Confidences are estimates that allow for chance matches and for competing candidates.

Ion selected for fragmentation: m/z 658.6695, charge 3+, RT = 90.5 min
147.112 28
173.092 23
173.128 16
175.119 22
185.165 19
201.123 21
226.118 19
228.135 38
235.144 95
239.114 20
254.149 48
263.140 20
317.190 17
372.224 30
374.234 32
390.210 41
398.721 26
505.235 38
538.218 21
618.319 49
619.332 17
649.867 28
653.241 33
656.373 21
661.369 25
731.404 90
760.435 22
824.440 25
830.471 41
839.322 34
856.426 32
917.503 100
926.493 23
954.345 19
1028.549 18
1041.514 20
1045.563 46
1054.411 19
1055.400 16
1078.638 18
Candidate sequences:
- VYGTIYHVN(+0.98)HGNPFNLK	0.40
Precursor neutral mass: 1972.987 Da
Peak assignments: 147.112 [y1], 235.144 [a2], 263.140 [b2], 374.234 [y3], 856.426 [y15++], 926.493 [y8], 1041.514 [y9]

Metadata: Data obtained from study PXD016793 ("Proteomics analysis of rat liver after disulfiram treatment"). The sample derives from Rattus norvegicus. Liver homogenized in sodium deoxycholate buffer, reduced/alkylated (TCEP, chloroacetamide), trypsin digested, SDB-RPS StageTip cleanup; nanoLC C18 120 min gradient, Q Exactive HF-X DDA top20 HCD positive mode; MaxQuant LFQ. enzyme=trypsin. These are HCD spectra.